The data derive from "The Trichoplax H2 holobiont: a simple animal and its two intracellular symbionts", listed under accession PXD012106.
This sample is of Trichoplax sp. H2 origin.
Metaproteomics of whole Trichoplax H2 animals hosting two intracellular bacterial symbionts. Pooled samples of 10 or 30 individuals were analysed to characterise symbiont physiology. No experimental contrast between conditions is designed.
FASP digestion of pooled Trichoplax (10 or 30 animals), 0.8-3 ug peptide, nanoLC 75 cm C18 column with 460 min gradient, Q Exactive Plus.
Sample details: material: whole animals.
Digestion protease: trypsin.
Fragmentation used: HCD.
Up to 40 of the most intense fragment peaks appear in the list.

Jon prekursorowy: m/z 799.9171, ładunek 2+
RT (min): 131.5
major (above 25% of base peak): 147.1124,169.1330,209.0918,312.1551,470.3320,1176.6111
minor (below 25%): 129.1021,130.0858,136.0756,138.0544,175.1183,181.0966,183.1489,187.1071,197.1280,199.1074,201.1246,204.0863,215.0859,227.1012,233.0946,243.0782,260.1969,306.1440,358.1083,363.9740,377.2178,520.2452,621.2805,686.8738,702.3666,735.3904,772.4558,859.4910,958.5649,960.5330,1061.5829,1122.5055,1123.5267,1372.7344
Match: EPPVDTTSSSQPIIK
Certainty: confident, 99%
Elemental formula: C69H115N17O26; Theoretical neutral mass: 1597.8199 Da; Share of listed intensity explained: 81%; Bond coverage: 10 of 14; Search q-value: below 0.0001; Neutral mass: 1597.820 Da
Explained peaks: 129.1021 [y1-H2O]; 130.0858 [y1-NH3]; 147.1124 [y1]; 169.1330 [int(PV-CO)]; 197.1280 [int(PV)]; 199.1074 [a2]; 209.0918 [b2-H2O]; 227.1012 [b2]; 260.1969 [y2]; 306.1440 [b3-H2O]; 312.1551 [int(PVD)]; 470.3320 [y4]; 520.2452 [b5-H2O]; 621.2805 [b6-H2O]; 686.8738 [y13^2]; 735.3904 [y14^2]; 772.4558 [y7]; 859.4910 [y8]; 960.5330 [y9]; 1061.5829 [y10]; 1176.6111 [y11]; 1372.7344 [y13]